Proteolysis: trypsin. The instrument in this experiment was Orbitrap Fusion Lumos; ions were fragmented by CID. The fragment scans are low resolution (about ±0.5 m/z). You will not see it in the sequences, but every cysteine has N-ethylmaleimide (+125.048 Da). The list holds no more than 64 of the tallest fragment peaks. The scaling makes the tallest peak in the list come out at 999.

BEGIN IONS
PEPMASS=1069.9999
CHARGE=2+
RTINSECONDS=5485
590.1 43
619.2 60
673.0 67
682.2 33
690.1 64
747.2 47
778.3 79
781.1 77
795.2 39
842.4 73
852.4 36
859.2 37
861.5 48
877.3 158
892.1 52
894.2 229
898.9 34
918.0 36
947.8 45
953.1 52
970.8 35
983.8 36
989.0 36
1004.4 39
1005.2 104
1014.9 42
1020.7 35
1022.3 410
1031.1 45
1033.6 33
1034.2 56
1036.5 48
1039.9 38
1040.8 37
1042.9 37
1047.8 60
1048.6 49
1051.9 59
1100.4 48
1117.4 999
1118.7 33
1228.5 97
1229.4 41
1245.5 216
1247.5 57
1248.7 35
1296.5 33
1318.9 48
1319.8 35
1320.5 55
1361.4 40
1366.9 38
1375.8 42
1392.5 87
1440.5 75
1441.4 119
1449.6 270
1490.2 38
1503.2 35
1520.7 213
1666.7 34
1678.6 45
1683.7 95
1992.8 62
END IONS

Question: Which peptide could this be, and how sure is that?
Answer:
1) NIDIYAGFQPQNGMEWQK	0.99

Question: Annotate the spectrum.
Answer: 590.1 is y4 | 619.2 is b5 | 747.2 is b7 | 778.3 is y6 | 842.4 is y14^2 | 877.3 is b8-NH3 | 894.2 is b8 | 898.9 is y15^2 | 1004.4 is b9-H2O | 1005.2 is b9-NH3 | 1022.3 is b9 | 1100.4 is y9-NH3 | 1117.4 is y9 | 1228.5 is y10-NH3 | 1245.5 is y10 | 1247.5 is b11 | 1248.7 is b11 isotope | 1361.4 is b12 | 1392.5 is y11 | 1449.6 is y12 | 1520.7 is y13 | 1666.7 is y14-NH3 | 1678.6 is b15 | 1683.7 is y14 | 1992.8 is b17

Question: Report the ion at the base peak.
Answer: Peak at m/z 1117.4, assigned y9: the last 9 residues (PQNGMEWQK), charge 1+.

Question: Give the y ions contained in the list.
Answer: y4, y6, y9, y10, y11, y12, y13, y14 and y15.

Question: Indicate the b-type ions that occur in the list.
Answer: b5, b7, b8, b9, b11, b12, b15 and b17.